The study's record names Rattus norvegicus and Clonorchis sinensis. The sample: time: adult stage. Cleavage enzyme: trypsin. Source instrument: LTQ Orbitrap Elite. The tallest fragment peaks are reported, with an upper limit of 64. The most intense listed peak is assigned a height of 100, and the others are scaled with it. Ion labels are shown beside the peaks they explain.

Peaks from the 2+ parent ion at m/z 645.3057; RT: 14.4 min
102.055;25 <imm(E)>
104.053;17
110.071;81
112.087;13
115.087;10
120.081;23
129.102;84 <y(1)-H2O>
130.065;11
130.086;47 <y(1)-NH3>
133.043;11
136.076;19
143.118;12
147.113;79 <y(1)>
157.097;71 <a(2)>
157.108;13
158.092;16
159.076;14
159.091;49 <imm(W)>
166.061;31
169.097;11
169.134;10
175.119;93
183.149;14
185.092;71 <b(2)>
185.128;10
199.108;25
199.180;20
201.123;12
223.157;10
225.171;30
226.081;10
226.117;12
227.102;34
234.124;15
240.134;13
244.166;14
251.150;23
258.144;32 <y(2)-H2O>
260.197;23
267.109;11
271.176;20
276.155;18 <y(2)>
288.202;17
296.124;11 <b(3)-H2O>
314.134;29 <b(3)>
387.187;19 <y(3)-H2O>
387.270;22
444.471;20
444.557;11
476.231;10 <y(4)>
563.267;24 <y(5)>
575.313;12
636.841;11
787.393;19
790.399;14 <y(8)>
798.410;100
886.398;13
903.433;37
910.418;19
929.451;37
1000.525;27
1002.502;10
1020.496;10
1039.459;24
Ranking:
1. SPEWGGISAEEK (confidence 0.99)
Monoisotopic mass: 1288.5935 Da
Bonds covered: 7 of 11
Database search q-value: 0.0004
Observed mass: 1288.597 Da